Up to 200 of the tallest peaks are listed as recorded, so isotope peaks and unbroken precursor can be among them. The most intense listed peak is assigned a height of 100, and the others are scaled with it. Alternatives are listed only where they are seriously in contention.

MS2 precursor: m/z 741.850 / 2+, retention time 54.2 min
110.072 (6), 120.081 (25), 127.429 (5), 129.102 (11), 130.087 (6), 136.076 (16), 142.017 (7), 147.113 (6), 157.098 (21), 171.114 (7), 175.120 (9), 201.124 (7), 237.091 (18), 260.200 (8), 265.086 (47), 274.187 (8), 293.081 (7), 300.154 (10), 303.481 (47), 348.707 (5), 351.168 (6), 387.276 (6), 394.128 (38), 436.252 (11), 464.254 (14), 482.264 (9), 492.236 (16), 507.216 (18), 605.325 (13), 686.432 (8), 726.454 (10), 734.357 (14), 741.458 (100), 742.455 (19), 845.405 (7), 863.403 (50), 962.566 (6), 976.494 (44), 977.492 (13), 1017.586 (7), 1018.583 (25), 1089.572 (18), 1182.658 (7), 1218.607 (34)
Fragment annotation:
y1 147.113
y4 492.236
y5 605.325
y6 734.357
y7 863.403
y8 976.494
y9 1089.572
y10 1218.607
b2 265.086
b3 394.128
b4 507.216
y1-H2O 129.102
y1-NH3 130.087
y7-H2O 845.405
a2 237.091
int(M[Dioxidation]E) 293.081
y8 iso1 977.492
Putative peptide: TM[Dioxidation]ELIEELTEDK [fairly high]
PTMs: dioxidation on M2
Monoisotopic mass: 1481.6807 Da
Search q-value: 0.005
Residues the ladder does not order: T1-M2, T9-D11

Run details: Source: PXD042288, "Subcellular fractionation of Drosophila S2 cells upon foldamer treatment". The material is from Drosophila melanogaster. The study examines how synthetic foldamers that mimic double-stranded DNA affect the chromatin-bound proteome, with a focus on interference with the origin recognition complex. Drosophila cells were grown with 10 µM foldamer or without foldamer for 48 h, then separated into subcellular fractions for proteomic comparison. Recorded for this sample: material: cultured cells; medium: Schneider's Drosophila medium; time: 48 h. The protein sample was treated with trypsin for digestion. Which instrument and fragmentation? Q Exactive HF and HCD.